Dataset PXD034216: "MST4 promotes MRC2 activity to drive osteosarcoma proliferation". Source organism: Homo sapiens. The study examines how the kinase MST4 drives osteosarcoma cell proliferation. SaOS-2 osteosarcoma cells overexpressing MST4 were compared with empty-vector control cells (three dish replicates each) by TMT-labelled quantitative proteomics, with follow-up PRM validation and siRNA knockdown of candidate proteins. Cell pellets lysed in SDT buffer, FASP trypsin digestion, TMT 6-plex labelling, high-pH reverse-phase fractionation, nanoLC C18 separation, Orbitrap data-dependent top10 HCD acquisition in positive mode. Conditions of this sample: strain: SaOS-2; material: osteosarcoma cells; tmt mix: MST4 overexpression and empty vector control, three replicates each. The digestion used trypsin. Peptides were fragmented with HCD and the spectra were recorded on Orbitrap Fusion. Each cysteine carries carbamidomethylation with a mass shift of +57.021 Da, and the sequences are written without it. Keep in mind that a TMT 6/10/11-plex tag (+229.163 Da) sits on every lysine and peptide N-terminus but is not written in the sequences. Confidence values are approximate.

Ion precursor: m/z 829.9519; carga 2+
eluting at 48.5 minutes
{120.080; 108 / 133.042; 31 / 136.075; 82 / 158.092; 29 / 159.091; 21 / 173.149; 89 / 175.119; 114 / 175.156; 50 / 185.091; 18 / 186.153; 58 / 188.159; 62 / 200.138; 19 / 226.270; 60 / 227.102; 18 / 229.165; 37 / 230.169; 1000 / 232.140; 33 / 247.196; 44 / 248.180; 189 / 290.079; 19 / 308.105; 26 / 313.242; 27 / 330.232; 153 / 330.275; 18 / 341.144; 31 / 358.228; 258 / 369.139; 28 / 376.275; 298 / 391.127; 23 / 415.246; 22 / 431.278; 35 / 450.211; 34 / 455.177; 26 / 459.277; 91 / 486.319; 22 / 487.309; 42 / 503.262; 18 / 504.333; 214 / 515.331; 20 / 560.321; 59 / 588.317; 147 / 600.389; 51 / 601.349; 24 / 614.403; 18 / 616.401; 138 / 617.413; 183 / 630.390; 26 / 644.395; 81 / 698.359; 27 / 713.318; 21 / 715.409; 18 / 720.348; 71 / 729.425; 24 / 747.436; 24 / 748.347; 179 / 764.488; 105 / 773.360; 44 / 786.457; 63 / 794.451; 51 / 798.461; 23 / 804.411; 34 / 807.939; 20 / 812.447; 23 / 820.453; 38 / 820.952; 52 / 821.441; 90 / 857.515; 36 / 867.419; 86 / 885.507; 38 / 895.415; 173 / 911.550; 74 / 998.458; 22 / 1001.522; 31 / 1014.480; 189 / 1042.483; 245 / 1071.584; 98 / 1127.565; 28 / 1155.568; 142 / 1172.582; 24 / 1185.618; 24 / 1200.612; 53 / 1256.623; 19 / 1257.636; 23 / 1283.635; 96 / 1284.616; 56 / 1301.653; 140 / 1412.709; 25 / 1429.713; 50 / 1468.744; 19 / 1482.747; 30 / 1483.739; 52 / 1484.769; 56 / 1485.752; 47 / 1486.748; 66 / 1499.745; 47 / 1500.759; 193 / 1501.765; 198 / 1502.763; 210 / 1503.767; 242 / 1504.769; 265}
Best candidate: QTECFFLQK - 0.99
Mods: only the fixed ones | Calculated monoisotopic mass: 1657.8904 Da | Precursor mass error: -0.7 ppm | Bonds covered: 8 of 8 | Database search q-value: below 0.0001 | Taxon: Homo sapiens
Ions assigned: y1 at 376.275, y2 at 504.333, y3 at 617.413, y4 at 764.488, y5 at 911.550, y6 at 1071.584, b1 at 358.228, b2 at 459.277, b3 at 588.317, b4 at 748.347, b5 at 895.415, b6 at 1042.483, b7 at 1155.568, b8 at 1283.635, y2-H2O at 486.319, y2-NH3 at 487.309, y3-NH3 at 600.389, a1 at 330.232, a2 at 431.278, a3 at 560.321, a4 at 720.348, a5 at 867.419, a7 at 1127.565, parent-H2O^2 at 820.952, parent-NH3^2 at 821.441, internal TEC at 391.127, internal CFF at 455.177, Imm-F at 120.080, Imm-C(cam) at 133.042, cleaved tag at 230.169